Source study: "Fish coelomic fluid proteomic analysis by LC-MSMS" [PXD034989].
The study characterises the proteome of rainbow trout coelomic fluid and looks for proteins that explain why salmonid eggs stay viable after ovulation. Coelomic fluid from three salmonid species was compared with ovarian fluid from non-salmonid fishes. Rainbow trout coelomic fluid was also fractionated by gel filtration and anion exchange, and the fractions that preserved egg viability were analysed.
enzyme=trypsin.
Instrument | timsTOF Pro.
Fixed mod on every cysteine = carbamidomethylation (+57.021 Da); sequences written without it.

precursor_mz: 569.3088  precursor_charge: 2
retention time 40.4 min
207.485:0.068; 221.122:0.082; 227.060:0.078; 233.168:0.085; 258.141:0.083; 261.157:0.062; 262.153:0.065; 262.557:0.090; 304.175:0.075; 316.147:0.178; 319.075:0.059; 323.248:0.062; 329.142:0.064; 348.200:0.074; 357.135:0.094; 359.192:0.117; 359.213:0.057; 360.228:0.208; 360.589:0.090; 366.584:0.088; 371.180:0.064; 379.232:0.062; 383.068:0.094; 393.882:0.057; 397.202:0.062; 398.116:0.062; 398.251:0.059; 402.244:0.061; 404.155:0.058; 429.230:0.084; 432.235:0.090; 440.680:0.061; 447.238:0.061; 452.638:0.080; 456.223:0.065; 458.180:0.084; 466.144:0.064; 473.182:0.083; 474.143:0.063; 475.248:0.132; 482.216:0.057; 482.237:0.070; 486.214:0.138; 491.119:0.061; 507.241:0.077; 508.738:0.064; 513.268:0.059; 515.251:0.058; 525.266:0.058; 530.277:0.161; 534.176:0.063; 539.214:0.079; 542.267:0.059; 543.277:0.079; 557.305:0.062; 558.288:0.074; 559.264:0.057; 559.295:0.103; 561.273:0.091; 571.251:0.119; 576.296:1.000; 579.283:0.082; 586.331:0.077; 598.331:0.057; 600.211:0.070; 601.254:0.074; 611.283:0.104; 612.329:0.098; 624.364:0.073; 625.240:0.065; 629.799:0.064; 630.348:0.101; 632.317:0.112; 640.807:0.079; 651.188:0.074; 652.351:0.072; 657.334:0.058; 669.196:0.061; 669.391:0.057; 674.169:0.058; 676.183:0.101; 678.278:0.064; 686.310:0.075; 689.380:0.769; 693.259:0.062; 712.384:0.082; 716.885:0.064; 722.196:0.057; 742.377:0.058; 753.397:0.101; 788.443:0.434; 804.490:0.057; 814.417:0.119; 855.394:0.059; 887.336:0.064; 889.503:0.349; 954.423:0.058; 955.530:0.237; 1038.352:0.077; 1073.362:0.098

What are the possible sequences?
FTTVITDVNK (confidence 0.99)

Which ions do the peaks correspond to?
{"y5": 576.296, "y6": 689.380, "y7": 788.443, "y8": 889.503, "y3": 360.228, "internal TDV": 316.147, "y4": 475.248, "internal VITD": 429.230, "y5-18": 558.288, "internal DVN": 329.142, "y2": 261.157, "y5-17": 559.264}

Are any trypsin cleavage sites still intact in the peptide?
Zero missed sites.

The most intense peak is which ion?
You are looking at y5 at m/z 576.296, which corresponds to the last 5 residues (TDVNK), charge 1+.